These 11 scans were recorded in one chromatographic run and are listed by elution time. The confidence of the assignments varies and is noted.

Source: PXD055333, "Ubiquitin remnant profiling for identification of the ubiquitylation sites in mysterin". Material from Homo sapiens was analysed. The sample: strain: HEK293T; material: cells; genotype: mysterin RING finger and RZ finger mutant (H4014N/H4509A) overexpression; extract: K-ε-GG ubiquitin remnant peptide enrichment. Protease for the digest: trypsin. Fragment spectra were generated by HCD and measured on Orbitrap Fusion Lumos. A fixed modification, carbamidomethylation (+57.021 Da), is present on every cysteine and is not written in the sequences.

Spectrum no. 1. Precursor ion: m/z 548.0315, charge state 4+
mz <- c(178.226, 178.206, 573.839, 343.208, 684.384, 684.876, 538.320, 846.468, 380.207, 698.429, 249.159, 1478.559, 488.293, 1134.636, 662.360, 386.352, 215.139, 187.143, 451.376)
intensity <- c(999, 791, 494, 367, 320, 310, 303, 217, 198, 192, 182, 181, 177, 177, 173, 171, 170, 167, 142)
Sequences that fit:
* NPEAEEMK(gg)ATYINLKPAR	uncertain
Observed mass: 2188.097 Da
Assigned peaks: 343.21 -> y3 | 698.43 -> y6 | 538.32 -> y9 2+ | 573.84 -> y10 2+

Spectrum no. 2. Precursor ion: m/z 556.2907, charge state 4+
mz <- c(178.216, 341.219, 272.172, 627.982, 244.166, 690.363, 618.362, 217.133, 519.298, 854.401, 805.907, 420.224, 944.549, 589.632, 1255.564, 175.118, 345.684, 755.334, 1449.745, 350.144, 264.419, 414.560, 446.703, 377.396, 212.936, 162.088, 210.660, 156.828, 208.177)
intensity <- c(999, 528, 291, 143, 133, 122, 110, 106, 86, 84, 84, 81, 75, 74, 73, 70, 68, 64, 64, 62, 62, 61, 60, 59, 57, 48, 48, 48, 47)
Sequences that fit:
* SGKFVFSFKVGQGYPHDPPK	probable
Elemental formula: C106H152N26O27 | Precursor mass error: +0.8 ppm | Backbone bonds with an ion: 6 of 19 | Observed mass: 2221.134 Da | Residues the ladder does not order: S1-F4, F6-Y14, P15-H16, P19-K20
Assigned peaks: 244.17 -> y2 | 341.22 -> y3 | 690.36 -> y6 | 345.68 -> y6 2+ | 420.22 -> b4 | 519.30 -> b5 | 589.63 -> b16 3+ | 627.98 -> b17 3+ | 350.14 -> int. PHD

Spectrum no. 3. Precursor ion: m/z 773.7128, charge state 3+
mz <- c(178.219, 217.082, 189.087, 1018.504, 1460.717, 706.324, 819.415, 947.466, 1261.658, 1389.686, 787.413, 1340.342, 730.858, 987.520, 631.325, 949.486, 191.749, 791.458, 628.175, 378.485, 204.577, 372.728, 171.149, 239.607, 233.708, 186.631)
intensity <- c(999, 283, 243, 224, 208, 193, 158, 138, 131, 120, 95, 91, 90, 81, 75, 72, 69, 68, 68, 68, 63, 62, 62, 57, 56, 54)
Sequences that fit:
* SEETADLLAEK(gg)AQITEEEAK	probable
Elemental formula: C96H159N25O41 | Precursor mass error: +1.7 ppm | Backbone bonds with an ion: 9 of 19 | Observed mass: 2318.117 Da | Residues the ladder does not order: S1-E2, T4-L7, E10-K11, T15-K20
Assigned peaks: 706.32 -> y6 | 819.42 -> y7 | 947.47 -> y8 | 1018.50 -> y9 | 1389.69 -> y11 | 1460.72 -> y12 | 730.86 -> y12 2+ | 787.41 -> y13 2+ | 987.52 -> y17 2+ | 217.08 -> b2 | 189.09 -> a2

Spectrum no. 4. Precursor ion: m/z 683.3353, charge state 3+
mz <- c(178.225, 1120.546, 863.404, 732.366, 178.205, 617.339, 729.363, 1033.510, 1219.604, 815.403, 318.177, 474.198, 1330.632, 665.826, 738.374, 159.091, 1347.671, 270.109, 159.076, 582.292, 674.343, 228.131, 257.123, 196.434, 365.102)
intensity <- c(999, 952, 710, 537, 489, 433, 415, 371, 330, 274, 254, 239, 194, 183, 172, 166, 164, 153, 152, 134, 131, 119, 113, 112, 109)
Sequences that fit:
* ASEWVQQVSGLMDGK(gg)GGGK	secure
Elemental formula: C86H138N26O30S | Precursor mass error: +2.3 ppm | Backbone bonds with an ion: 11 of 18 | Observed mass: 2046.984 Da | Residues the ladder does not order: A1-S2, E3-W4, G10-L11, G14-K15, G16-K19
Assigned peaks: 318.18 -> y4 | 617.34 -> y6 | 732.37 -> y7 | 863.40 -> y8 | 1033.51 -> y10 | 1120.55 -> y11 | 1219.60 -> y12 | 1347.67 -> y13 | 674.34 -> y13 2+ | 738.37 -> y14 2+ | 159.08 -> b2 | 474.20 -> b4 | 1330.63 -> y13-NH3 | 665.83 -> y13-NH3 2+ | 729.36 -> y14-H2O 2+ | 270.11 -> b3-H2O | 257.12 -> int. QQ | 159.09 -> W immonium

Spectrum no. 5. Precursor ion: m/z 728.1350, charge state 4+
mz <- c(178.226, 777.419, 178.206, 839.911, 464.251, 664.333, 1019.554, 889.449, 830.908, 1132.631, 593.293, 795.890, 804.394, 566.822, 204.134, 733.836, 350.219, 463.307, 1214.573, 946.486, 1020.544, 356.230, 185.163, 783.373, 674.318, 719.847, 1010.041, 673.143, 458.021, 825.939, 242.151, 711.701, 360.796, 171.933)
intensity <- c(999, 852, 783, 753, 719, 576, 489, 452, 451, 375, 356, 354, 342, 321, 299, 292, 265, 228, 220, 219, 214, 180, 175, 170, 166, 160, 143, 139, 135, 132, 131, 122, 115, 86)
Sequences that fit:
* VIHLSNLPHSGYSDSAVLK(gg)LAEPYGK	probable
Elemental formula: C131H205N35O40 | Precursor mass error: +0.9 ppm | Backbone bonds with an ion: 11 of 25 | Observed mass: 2908.511 Da | Residues the ladder does not order: V1-H3, S5-S15, P23-Y24, G25-K26
Assigned peaks: 204.13 -> y2 | 464.25 -> y4 | 593.29 -> y5 | 664.33 -> y6 | 777.42 -> y7 | 1019.55 -> y8 | 1132.63 -> y9 | 566.82 -> y9 2+ | 350.22 -> b3 | 463.31 -> b4 | 804.39 -> b15 2+ | 839.91 -> b16 2+ | 889.45 -> b17 2+ | 711.70 -> b19 3+ | 795.89 -> b15-NH3 2+ | 830.91 -> b16-H2O 2+ | 185.16 -> a2 | 356.23 -> int. LK(gg)

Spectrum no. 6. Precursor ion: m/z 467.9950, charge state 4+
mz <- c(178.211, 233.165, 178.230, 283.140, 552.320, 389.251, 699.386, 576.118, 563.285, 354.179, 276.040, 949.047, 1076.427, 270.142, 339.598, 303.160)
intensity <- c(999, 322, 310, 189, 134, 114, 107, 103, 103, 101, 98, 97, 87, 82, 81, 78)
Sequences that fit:
* FIYGKDVFEAFYK(gg)K	uncertain
Observed mass: 1867.951 Da
Assigned peaks: 389.25 -> y2 | 552.32 -> y3 | 699.39 -> y4 | 354.18 -> b6-NH3 2+ | 233.17 -> a2

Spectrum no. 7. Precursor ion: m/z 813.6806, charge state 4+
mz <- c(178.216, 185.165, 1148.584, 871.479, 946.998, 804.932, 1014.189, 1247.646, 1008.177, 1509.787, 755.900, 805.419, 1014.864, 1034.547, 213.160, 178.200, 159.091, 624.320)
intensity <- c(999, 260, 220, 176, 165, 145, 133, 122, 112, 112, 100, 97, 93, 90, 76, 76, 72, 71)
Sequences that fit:
* LVEGILHAPDAGWGNLVYVVNYPKDNK(gg)R	uncertain
* LVEGILHAPDAGWGNLVYVVNYPK(gg)DNKR	uncertain
Localization is not certain.
Observed mass: 3250.693 Da
Assigned peaks, taking the likeliest candidate: 871.48 -> y6 | 1034.55 -> y7 | 1148.58 -> y8 | 1247.65 -> y9 | 624.32 -> y9 2+ | 1509.79 -> y11 | 804.93 -> y12 2+ | 947.00 -> y15 2+ | 213.16 -> b2 | 185.17 -> a2 | 159.09 -> W immonium

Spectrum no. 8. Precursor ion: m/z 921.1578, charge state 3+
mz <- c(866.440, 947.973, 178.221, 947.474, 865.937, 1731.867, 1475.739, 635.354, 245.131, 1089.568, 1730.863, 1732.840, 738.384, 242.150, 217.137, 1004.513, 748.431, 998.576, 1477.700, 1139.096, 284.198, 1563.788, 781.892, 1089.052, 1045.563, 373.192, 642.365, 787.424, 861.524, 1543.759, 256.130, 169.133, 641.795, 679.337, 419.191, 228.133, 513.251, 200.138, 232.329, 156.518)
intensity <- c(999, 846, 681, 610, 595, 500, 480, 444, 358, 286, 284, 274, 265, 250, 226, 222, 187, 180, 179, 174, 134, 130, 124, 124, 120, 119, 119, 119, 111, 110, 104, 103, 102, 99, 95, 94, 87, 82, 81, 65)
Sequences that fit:
* LMLQVGLIYPASPGCYHLLPYTVR	probable
Elemental formula: C129H201N31O32S2 | Precursor mass error: +0.7 ppm | Backbone bonds with an ion: 11 of 23 | Observed mass: 2760.452 Da | Residues the ladder does not order: L1-M2, L3-V5, P10-A11, P13-Y16, P20-R24
Assigned peaks: 635.35 -> y5 | 748.43 -> y6 | 861.52 -> y7 | 998.58 -> y8 | 1475.74 -> y12 | 738.38 -> y12 2+ | 781.89 -> y13 2+ | 1730.86 -> y15 | 865.94 -> y15 2+ | 947.47 -> y16 2+ | 1089.05 -> y19 2+ | 245.13 -> b2 | 642.37 -> b6 | 217.14 -> a2 | 200.14 -> int. QV-CO | 228.13 -> int. QV | 242.15 -> int. LQ | 256.13 -> int. PAS | 284.20 -> int. GLI | 373.19 -> int. MLQ | 419.19 -> int. YPAS | 866.44 -> y15 2+ isotope | 947.97 -> y16 2+ isotope | 1731.87 -> y15 isotope

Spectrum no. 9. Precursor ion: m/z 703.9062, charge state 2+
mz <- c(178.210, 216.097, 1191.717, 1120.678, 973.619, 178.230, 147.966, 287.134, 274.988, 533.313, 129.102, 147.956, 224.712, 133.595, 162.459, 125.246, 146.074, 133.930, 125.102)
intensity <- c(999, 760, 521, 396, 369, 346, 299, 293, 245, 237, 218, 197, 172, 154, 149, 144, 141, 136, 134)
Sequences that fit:
* SQAFTLLLWVTK	probable
Elemental formula: C68H107N15O17 | Precursor mass error: +0.6 ppm | Backbone bonds with an ion: 4 of 11 | Observed mass: 1405.798 Da | Residues the ladder does not order: S1-Q2, T5-L8, W9-K12
Assigned peaks: 533.31 -> y4 | 973.62 -> y8 | 1120.68 -> y9 | 1191.72 -> y10 | 216.10 -> b2 | 287.13 -> b3 | 129.10 -> y1-H2O

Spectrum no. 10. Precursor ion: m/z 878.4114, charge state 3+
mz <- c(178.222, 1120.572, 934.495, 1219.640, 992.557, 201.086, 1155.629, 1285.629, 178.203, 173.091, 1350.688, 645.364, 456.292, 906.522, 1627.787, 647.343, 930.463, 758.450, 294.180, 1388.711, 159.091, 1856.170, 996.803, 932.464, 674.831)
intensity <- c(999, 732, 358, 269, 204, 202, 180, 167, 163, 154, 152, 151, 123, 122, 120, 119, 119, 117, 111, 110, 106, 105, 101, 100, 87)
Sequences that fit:
* AELDEAYDVYNMVWSTVK(gg)ETR	probable
Elemental formula: C115H173N29O40S | Precursor mass error: +0.3 ppm | Backbone bonds with an ion: 7 of 20 | Observed mass: 2632.212 Da | Residues the ladder does not order: A1-E2, L3-V9, Y10-N11, S15-V17, K18-R21
Assigned peaks: 647.34 -> y4 | 934.50 -> y7 | 1120.57 -> y8 | 1219.64 -> y9 | 1350.69 -> y10 | 1627.79 -> y12 | 201.09 -> b2 | 173.09 -> a2 | 159.09 -> W immonium

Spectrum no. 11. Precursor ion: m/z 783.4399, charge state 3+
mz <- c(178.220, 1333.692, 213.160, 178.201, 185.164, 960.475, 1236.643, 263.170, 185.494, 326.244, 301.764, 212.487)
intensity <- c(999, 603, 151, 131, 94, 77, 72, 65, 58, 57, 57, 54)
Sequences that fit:
* IVLFGTSALIPEVFTYFFKR	uncertain
Observed mass: 2347.298 Da
Assigned peaks: 1236.64 -> y9 | 1333.69 -> y10 | 213.16 -> b2 | 326.24 -> b3 | 185.16 -> a2